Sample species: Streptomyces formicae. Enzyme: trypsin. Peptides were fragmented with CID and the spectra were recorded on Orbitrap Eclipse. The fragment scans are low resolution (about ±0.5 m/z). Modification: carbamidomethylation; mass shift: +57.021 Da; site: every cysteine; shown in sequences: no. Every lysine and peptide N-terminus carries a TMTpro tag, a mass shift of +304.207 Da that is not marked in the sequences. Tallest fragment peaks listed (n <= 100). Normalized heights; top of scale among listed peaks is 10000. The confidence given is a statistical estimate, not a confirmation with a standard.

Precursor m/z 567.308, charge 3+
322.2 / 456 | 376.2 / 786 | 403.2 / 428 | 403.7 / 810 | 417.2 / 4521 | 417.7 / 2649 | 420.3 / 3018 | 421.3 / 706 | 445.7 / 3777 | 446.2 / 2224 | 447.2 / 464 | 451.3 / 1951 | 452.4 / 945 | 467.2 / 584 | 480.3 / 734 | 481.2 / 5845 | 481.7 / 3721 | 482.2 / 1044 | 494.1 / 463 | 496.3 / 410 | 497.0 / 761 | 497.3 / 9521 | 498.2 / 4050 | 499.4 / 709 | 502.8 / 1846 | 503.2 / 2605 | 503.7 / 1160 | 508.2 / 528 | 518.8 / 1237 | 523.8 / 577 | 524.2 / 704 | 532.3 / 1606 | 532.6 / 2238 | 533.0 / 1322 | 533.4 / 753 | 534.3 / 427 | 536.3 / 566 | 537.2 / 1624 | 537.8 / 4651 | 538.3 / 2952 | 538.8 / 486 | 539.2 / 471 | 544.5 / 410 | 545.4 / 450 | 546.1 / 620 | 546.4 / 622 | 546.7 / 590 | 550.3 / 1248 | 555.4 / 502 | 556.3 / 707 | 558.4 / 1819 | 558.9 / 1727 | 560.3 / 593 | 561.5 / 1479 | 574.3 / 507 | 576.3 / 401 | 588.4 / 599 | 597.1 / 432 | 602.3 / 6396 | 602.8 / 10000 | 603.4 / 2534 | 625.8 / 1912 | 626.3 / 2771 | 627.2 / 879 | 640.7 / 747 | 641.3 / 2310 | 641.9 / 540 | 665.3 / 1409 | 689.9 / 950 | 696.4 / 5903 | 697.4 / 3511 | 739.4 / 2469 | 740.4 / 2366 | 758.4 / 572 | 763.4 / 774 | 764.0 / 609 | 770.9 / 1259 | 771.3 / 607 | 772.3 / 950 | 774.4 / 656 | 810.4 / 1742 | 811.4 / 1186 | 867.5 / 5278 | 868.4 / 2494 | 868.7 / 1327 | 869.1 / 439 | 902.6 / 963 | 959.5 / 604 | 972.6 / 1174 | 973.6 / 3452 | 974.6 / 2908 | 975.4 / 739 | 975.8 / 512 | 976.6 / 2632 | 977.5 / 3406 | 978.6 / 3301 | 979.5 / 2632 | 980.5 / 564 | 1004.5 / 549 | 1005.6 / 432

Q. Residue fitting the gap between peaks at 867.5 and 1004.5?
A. A gap of 137.0 fits histidine (H), residue mass 137.1.

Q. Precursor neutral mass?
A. Subtract 1.00728 from the m/z and multiply the result by 3: 1698.902 Da.

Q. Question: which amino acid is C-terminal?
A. Arginine, symbol R.

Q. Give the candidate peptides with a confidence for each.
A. DIYHGALEPGPAR
Confidence: 99%

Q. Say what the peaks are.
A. 497.3 is y5; 626.3 is y6; 739.4 is y7; 810.4 is y8; 867.5 is y9; 1004.5 is y10; 503.2 is y10^2+; 641.3 is y12^2+; 420.3 is b1; 696.4 is b3; 417.2 is b4^2+; 445.7 is b5^2+; 481.2 is b6^2+; 537.8 is b7^2+; 602.3 is b8^2+; 763.4 is b12^2+; 480.3 is y5-17; 561.5 is p-18^3+; 421.3 is b1 iso1; 498.2 is y5 iso1; 627.2 is y6 iso1; 697.4 is b3 iso1; 868.4 is y9 iso1; 1005.6 is y10 iso1

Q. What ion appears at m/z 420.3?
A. The ion b1 accounts for m/z 420.3: the first residue (D), charge 1+.

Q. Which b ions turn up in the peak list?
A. b1, b3, b4, b5, b6, b7, b8 and b12.

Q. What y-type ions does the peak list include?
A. y5, y6, y7, y8, y9, y10 and y12.

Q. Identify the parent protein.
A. Putative DNA-binding protein (KY5_4630, A0A291QDK3), residues 112 to 124.